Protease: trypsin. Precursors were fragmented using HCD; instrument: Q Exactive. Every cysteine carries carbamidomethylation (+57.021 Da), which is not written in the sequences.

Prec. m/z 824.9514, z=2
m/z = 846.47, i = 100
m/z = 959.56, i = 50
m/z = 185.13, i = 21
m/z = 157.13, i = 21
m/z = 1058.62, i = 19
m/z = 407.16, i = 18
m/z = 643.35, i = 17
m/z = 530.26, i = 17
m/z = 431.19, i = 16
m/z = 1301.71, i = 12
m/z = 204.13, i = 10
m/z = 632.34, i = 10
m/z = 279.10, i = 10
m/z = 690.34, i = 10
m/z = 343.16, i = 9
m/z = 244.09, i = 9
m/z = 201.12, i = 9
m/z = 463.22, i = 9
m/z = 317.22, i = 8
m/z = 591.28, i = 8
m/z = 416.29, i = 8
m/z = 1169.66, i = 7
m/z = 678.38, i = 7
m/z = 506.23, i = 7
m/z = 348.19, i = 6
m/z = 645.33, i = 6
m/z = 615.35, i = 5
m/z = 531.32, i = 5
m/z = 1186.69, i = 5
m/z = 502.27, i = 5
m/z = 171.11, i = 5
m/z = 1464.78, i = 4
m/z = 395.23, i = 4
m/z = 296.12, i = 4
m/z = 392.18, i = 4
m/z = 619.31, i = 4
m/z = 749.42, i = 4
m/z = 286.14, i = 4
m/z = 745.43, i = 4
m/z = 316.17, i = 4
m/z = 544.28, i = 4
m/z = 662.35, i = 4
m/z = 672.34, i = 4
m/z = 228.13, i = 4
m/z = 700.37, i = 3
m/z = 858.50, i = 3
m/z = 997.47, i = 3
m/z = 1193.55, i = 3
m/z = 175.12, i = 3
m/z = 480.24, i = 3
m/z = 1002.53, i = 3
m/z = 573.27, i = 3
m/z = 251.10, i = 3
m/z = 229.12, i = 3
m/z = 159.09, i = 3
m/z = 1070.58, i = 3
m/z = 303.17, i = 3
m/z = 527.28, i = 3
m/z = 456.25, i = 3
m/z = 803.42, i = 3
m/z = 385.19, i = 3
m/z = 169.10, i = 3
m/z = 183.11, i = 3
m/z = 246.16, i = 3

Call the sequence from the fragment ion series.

The precursor at m/z 824.9514, charge 2+, has a neutral mass of 1647.888 Da.

y series, C-terminal end first, starting from the mass of water plus a proton (19.018):
y2 204.13: +185.11 = a gap (could be G + K, in either order)
y3 317.22: +113.09 = L/I
y4 416.29: +99.07 = V
y5 531.32: +115.03 = D
y6 678.38: +147.06 = F
y7 749.42: +71.04 = A
y8 846.47: +97.05 = P
y9 959.56: +113.09 = L/I
y10 1058.62: +99.06 = V
y11 1186.69: +128.07 = Q
y12 1301.71: +115.02 = D
y13 1464.78: +163.07 = Y
Final y -> MH+: 184.12 = a gap (could be A + L/I, in either order)

b-ion series, N-terminus onward, starting at 1.007 (a proton):
b2 185.13: +184.12 = a gap (could be A + L/I, in either order)
b3 348.19: +163.06 = Y
b4 463.22: +115.03 = D
b5 591.28: +128.06 = Q
b6 690.34: +99.06 = V
b7 803.42: +113.08 = L/I

The steps fix <184.12>YDQVLPAFDVL<185.11>, where a mass stands for residues that they leave open. Read L as L or I.

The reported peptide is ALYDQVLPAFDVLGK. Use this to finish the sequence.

The gap of 184.12 is AL, calculated 184.121.
The gap of 185.11 is GK, calculated 185.116.
Total: 1647.887 Da calculated, 1647.888 Da from the precursor.

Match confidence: 99%
Marked peaks: y2 +GK 204.13, y3 +L 317.22, y4 +V 416.29, y5 +D 531.32, y6 +F 678.38, y7 +A 749.42, y8 +P 846.47, y9 +L 959.56, y10 +V 1058.62, y11 +Q 1186.69, y12 +D 1301.71, y13 +Y 1464.78, b2 +AL 185.13, b3 +Y 348.19, b4 +D 463.22, b5 +Q 591.28, b6 +V 690.34, b7 +L 803.42, y11-NH3 1169.66, b5-H2O 573.27, a2 157.13, a6 662.35, int(PA) 169.10, int(LG) 171.11, int(QV) 228.13, int(DQ) 244.09, int(YD-CO) 251.10, int(YD) 279.10, int(PAF) 316.17, int(DQV) 343.16, int(LYD) 392.18, int(YDQ) 407.16, int(PAFD) 431.19, int(DQVL) 456.25, int(YDQV) 506.23, int(PAFDV) 530.26, int(PAFDVL) 643.35